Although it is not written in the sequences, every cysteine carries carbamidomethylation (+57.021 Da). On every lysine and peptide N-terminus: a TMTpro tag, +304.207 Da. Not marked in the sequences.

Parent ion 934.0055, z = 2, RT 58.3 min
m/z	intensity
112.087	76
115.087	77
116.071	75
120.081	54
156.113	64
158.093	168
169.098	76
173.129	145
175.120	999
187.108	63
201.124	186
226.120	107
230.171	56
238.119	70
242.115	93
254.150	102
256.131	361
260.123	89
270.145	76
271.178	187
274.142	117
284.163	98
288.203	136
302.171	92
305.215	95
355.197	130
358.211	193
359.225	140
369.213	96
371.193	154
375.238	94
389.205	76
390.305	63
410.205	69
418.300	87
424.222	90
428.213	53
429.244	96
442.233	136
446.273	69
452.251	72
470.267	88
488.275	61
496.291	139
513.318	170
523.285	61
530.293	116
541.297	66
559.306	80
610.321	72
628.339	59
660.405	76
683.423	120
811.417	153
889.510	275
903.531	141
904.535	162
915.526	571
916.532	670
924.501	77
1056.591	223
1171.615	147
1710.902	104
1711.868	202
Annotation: 112.087 immonium R-NH3 | 158.093 y(1)-NH3 | 175.120 y(1) | 271.178 y(2)-NH3 | 288.203 y(2) | 305.215 tag ion | 390.305 a(1) | 418.300 b(1) | 496.291 y(4)-NH3 | 513.318 y(4) | 683.423 y(6) | 811.417 b(4) | 924.501 b(5) | 1056.591 y(9) | 1171.615 y(10)
Call: LYDDIMEAVPQLR (firm, 99%)
Monoisotopic mass: 1865.9882 Da
Share of listed intensity explained: 31%
Cleavages seen: 8 of 12
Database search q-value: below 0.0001
Protein: Probable proline--tRNA ligase, mitochondrial (Pars2, Q8CFI5)
Order taken from the database: Y2-D3, M6-E7, A8-V9, P10-Q11

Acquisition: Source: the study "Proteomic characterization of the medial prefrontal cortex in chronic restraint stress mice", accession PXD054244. Derived from Mus musculus. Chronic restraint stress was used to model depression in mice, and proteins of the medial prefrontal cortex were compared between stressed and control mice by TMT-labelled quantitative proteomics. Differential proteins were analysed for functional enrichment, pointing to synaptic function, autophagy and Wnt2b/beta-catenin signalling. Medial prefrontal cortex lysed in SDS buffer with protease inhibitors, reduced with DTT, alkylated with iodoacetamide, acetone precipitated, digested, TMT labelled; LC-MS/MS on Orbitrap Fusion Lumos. Recorded for this sample: material: medial prefrontal cortex. enzyme=trypsin. Source instrument: Orbitrap Fusion Lumos.